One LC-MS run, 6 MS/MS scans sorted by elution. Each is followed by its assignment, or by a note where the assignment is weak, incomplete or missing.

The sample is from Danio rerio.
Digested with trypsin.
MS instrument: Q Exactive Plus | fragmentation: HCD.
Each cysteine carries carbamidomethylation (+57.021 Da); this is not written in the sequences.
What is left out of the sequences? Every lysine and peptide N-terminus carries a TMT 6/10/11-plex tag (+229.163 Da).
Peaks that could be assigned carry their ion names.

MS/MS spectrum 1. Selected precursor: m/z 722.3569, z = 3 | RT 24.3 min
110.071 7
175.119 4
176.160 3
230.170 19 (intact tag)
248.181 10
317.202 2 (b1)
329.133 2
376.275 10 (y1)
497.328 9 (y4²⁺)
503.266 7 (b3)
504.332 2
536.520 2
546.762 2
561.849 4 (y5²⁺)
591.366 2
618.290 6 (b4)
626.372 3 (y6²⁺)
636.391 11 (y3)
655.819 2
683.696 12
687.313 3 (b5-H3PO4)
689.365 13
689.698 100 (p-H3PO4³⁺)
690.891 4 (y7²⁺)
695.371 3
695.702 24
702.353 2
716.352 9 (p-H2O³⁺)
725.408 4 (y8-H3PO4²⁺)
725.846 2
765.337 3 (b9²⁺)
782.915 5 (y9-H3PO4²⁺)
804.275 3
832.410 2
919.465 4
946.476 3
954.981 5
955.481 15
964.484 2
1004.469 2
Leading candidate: SADDS[Phospho]EEEKPYK 99%
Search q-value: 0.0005; Protein: Heterogeneous nuclear ribonucleoprotein K (hnrnpk, F1QWB4); Observed mass: 2164.049 Da

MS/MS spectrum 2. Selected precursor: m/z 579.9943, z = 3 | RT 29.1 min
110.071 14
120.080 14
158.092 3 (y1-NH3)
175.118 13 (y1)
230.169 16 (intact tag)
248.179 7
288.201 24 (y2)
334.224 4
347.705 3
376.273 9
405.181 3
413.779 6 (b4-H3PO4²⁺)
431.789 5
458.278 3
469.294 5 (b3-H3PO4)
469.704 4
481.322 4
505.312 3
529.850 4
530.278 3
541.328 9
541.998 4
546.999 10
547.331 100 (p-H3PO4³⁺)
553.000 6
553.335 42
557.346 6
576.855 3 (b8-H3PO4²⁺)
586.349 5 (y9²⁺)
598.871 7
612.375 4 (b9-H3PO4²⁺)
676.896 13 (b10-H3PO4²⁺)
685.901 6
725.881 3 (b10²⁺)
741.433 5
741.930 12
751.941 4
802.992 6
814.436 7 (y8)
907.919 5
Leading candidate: GLS[Phospho]KPGTAAELR 99%
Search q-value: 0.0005; Observed mass: 1736.961 Da

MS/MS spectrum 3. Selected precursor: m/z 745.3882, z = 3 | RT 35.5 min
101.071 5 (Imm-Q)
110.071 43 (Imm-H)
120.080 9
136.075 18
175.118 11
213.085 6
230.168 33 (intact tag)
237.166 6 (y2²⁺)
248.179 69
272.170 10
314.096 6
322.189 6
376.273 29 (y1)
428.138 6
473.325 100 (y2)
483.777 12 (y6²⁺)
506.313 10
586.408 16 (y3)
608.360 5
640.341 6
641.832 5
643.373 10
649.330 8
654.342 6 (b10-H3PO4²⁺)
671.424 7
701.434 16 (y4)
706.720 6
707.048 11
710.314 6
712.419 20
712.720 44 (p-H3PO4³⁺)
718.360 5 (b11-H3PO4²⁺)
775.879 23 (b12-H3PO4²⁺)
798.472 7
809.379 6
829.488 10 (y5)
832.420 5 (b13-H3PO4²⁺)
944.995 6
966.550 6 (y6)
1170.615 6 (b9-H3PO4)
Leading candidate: S[Phospho]EDNLLSTVHQDIPK 40%; else SEDNLLS[Phospho]TVHQDIPK 35%; else SEDNLLST[Phospho]VHQDIPK 10%
Protein: Pleckstrin homology domain-containing family G member 5 isoform X1 (plekhg5b, A0AB32TGG0); Observed mass: 2233.143 Da

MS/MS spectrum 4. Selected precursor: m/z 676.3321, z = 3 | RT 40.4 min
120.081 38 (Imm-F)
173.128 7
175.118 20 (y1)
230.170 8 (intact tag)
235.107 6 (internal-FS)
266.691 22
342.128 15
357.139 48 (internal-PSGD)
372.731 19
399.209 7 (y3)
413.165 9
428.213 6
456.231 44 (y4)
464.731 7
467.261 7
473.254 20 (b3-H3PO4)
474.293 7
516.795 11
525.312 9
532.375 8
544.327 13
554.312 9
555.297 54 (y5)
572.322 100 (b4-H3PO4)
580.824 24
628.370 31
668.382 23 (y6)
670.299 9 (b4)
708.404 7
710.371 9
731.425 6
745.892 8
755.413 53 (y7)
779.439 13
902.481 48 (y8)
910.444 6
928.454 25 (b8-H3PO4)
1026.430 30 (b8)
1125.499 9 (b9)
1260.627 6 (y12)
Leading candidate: SSS[Phospho]VPSGDVFSIVGSHR 35%; else SS[Phospho]SVPSGDVFSIVGSHR 35%; else S[Phospho]SSVPSGDVFSIVGSHR 25%
Protein: Ceramide transfer protein isoform X1 (cert1b, A0AC58IBY8); Observed mass: 2025.974 Da

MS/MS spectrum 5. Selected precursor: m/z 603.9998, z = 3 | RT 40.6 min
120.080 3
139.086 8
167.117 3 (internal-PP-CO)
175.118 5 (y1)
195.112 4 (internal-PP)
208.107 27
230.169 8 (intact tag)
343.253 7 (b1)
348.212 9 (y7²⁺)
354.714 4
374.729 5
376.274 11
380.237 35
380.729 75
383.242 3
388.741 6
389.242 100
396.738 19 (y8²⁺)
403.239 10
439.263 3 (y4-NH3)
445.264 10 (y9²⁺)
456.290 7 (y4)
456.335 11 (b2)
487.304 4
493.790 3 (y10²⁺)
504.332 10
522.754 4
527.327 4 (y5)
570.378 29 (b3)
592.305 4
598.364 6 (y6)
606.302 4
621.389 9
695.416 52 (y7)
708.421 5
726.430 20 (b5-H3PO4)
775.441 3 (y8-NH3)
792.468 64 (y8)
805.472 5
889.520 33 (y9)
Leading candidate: LLNSS[Phospho]PPPPAAPLAR 75%; else LLNS[Phospho]SPPPPAAPLAR 25%
Protein: F-BAR domain only protein 2 (fcho2, Q502I9); Observed mass: 1808.978 Da

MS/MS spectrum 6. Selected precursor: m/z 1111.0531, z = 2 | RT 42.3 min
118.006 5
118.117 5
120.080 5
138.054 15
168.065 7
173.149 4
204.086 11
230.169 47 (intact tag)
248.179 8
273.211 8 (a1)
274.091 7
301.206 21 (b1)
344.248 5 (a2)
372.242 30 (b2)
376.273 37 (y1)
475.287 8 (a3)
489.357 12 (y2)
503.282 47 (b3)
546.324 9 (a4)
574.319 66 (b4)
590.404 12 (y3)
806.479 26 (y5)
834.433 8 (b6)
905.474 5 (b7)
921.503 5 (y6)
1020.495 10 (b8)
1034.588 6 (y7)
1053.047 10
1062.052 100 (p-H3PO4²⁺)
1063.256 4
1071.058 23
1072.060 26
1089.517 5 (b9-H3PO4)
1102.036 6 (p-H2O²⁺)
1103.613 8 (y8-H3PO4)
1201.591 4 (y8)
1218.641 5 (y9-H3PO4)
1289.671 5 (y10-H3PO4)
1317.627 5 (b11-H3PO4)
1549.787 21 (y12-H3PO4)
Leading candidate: AAMAPYADS[Phospho]LDSETLK 90%
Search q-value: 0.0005; Observed mass: 2220.092 Da